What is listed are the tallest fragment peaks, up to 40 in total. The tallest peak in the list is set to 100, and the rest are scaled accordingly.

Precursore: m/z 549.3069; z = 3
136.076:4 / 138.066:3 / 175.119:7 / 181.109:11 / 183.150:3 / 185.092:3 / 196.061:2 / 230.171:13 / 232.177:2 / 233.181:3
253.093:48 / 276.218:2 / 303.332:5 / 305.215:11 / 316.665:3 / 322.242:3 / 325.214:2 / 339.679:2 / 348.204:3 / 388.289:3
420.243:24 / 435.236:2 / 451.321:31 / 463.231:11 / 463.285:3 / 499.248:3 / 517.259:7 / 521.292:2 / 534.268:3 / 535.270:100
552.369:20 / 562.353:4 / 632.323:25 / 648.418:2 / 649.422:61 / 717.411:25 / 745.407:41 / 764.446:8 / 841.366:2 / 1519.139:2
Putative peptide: (tmtpro)-DDPLHDPTK(tmtpro)
Probability: 0.99
PTMs: a TMTpro tag on the N-terminus and a TMTpro tag on K9
Elemental formula: C60[13C]14H118N14[15N]4O23
Theoretical neutral mass: 1644.8968 Da
Share of listed intensity explained: 82%
Backbone bonds with an ion: 8 of 8
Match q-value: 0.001
Species: Rattus norvegicus
Neutral mass: 1644.899 Da
What each peak is:
253.093  internal HD
305.215  intact tag
325.214  y3++
348.204  internal PLH
420.243  b1
451.321  y1
463.231  internal DPLH
499.248  b6++
517.259  b2-H2O
535.270  b2
552.369  y2
632.323  b3
649.422  y3
717.411  a4
745.407  b4
764.446  y4

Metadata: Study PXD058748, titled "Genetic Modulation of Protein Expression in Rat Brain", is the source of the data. Organism: Rattus norvegicus. The peptides result from digestion with trypsin. The measurements used Orbitrap Fusion as the mass spectrometer and HCD for fragmentation.